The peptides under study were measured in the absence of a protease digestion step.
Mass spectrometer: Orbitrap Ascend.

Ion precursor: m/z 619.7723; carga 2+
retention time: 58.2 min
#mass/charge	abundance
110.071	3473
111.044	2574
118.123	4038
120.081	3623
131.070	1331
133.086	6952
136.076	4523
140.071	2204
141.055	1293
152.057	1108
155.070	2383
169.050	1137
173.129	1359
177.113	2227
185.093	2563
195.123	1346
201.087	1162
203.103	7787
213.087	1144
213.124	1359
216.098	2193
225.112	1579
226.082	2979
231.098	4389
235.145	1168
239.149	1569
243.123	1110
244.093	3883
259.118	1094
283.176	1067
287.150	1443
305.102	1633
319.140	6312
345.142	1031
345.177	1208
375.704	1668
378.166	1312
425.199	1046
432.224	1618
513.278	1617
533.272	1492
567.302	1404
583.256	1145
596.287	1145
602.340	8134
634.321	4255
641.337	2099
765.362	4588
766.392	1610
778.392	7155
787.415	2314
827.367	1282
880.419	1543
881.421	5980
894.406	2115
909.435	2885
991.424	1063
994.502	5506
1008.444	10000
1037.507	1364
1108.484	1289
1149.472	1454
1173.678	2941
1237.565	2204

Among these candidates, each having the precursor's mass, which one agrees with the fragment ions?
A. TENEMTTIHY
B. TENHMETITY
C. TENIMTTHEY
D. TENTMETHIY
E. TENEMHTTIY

A, peptide TENEMTTIHY. Ion matches (b and y): 9 for A, 4 for B, 4 for C, 6 for D and 6 for E.

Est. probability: 0.99
Annotation:
- Imm-H, 110.071
- Imm-Y, 136.076
- a(2), 203.103
- b(2)-H2O, 213.087
- b(2), 231.098
- y(2), 319.140
- b(3), 345.142
- y(3), 432.224
- y(4), 533.272
- y(5), 634.321
- y(6), 765.362
- y(7), 894.406
- y(8)-NH3, 991.424
- y(8), 1008.444